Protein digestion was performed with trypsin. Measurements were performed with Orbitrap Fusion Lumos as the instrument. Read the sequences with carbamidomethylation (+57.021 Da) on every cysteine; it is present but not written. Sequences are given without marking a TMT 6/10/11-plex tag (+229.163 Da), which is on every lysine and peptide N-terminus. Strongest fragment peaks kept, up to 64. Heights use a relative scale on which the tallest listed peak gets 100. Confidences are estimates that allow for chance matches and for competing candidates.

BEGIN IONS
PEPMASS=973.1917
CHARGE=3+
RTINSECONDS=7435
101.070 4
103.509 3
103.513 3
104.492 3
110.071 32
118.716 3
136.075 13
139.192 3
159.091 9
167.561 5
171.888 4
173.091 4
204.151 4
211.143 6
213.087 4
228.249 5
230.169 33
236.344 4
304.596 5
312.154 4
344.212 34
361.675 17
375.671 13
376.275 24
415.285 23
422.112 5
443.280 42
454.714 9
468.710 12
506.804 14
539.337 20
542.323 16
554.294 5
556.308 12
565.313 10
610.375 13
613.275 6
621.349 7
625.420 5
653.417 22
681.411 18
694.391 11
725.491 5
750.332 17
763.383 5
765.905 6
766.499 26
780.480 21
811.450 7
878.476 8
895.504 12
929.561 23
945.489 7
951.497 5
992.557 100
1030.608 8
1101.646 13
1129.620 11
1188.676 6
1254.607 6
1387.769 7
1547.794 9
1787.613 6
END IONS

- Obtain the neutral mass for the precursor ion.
  The neutral mass is 2916.553 Da, from (m/z − 1.00728) × 3.

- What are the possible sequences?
  * NVPILYTASQACLQHPDVAAYK [99%]

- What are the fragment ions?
  imm. Q 101.070, imm. H 110.071, imm. Y 136.075, int. TA 173.091, int. PI 211.143, int. PD 213.087, whole tag 230.169, int. PDV 312.154, b1+ 344.212, y1+ 376.275, a2+ 415.285, b2+ 443.280, y2+ 539.337, y8-H2O++ 556.308, y8++ 565.313, y3+ 610.375, a4+ 625.420, b4+ 653.417, y4+ 681.411, y11++ 765.905, b5+ 766.499, y5+ 780.480, y6-NH3+ 878.476, y6+ 895.504, b6+ 929.561, y7+ 992.557, b7+ 1030.608, b8+ 1101.646, y8+ 1129.620, b9+ 1188.676, b11+ 1387.769, b12+ 1547.794

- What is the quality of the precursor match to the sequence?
  Error -1.4 ppm vs. calculated m/z 973.1931.

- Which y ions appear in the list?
  y1, y2, y3, y4, y5, y6, y7, y8 and y11.

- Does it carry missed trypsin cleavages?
  Zero missed sites.